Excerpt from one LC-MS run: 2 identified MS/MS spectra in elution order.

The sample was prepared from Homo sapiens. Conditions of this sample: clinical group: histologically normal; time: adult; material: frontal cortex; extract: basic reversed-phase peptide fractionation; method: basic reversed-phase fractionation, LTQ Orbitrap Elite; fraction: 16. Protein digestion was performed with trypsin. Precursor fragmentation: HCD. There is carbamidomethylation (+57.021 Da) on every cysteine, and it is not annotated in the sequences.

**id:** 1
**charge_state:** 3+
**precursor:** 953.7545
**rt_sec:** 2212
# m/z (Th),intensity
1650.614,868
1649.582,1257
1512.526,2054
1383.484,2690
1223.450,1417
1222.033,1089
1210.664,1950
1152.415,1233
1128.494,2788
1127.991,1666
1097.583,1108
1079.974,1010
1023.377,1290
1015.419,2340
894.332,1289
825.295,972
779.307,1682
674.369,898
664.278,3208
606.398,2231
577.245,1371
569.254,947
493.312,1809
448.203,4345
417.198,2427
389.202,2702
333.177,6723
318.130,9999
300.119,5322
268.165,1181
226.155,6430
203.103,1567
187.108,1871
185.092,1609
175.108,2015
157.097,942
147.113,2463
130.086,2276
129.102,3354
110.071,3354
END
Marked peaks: 110.071 Imm-H, 129.102 y1-18, 130.086 y1-17, 147.113 y1, 175.108 a2, 185.092 b2-18, 187.108 int VS, 203.103 b2, 226.155 int PK, 268.165 int PAV, 300.119 b3-18, 318.130 b3, 333.177 y3, 389.202 a4, 417.198 b4, 448.203 y4, 493.312 int PKPAV, 577.245 y5, 606.398 int PKPAVI, 664.278 y6, 674.369 b13(2+), 779.307 y7, 825.295 y14(2+), 894.332 y8, 1015.419 y18(2+), 1023.377 y9, 1097.583 b11, 1127.991 y20(2+), 1128.494 y20(2+) 13C, 1152.415 y10, 1210.664 b12, 1222.033 y22(2+), 1223.450 y11, 1383.484 y12, 1512.526 y13, 1649.582 y14
Proposed sequence: TTDVSTPKPAVIHECAEEDDSEN(+0.98)GEK (confidence 99%)
Chemical formula: C116H183N31O51S; Matched intensity: 96%; Backbone bonds with an ion: 19 of 25; Measured neutral mass: 2858.242 Da; Residues the ladder does not order: S5-T6, P7-K8, P9-V11, G24-E25

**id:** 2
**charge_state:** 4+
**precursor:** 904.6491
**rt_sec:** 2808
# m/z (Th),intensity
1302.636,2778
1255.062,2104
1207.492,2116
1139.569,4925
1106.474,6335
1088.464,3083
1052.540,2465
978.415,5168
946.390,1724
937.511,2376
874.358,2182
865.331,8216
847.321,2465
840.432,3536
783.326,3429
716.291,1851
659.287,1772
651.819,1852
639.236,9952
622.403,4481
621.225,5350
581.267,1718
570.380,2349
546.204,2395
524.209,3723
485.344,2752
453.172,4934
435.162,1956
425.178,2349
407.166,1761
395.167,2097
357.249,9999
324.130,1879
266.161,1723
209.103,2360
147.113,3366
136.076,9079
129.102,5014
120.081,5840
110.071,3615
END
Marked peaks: 110.071 Imm-H, 120.081 Imm-F, 129.102 y1-18, 136.076 Imm-Y, 147.113 y1, 209.103 int AH, 266.161 int HK, 324.130 int DAH, 357.249 y3, 395.167 int DAHA, 425.178 a4, 435.162 b4-18, 453.172 b4, 485.344 y4, 524.209 b5, 621.225 b6-18, 622.403 y5, 639.236 b6, 651.819 y11(2+), 716.291 int PMKEDD, 847.321 b8-18, 865.331 b8, 937.511 y8, 978.415 b9, 1052.540 y9, 1088.464 b10-18, 1106.474 b10, 1139.569 y10, 1255.062 y22(2+), 1302.636 y11
Proposed sequence: EDAHADPEIQPMKEDDGTFGEYSDAEDHKPLK picked at isotope +1 (confidence 90%)
Chemical formula: C154H228N40O59S; Matched intensity: 84%; Backbone bonds with an ion: 14 of 31; Measured neutral mass: 3614.567 Da (M+1 peak); Residues the ladder does not order: E1-H4, P7-E8, P11-E21, A25-D27, P30-L31